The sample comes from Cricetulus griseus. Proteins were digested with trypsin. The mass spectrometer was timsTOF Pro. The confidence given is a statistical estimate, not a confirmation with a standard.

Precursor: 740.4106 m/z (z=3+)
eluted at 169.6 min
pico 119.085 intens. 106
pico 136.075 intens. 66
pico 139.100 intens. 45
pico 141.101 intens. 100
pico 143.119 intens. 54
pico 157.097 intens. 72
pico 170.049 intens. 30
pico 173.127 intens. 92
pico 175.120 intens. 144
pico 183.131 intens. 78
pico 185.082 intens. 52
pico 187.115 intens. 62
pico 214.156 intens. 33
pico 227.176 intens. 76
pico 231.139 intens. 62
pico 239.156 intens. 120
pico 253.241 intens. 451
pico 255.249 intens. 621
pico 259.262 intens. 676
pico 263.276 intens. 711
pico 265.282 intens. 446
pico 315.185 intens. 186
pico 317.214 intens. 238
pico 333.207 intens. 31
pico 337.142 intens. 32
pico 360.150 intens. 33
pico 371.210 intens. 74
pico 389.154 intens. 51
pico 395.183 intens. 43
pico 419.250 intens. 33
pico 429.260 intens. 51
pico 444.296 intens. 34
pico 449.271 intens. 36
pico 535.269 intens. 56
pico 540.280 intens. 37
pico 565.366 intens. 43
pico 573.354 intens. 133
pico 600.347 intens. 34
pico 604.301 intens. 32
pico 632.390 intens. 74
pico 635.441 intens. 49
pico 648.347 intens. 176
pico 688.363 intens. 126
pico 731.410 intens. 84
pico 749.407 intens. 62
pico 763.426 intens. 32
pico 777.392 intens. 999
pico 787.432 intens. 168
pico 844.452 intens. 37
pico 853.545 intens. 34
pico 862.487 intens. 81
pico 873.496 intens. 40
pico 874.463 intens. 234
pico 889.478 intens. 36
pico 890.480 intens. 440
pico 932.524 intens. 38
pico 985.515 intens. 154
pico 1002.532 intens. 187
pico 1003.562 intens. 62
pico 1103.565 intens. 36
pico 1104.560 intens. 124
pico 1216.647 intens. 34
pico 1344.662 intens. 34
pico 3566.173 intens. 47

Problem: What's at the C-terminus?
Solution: R, arginine.

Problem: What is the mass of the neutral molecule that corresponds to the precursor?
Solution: The value is 2218.210 Da, the product of (m/z − 1.00728) and 3.

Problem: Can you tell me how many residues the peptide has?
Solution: Residue count: 17.

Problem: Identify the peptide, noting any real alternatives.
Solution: (tmtpro)-DDLELILTQSVDEIGVR
Chance of being right: 0.99

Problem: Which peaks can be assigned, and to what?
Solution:
y1: 175.120
y4: 444.296
b2: 535.269
b3: 648.347
y6: 688.363
b4: 777.392
y7: 787.432
a5: 862.487
y8: 874.463
b5: 890.480
y9: 1002.532
b6: 1003.562
y10: 1103.565
y11: 1216.647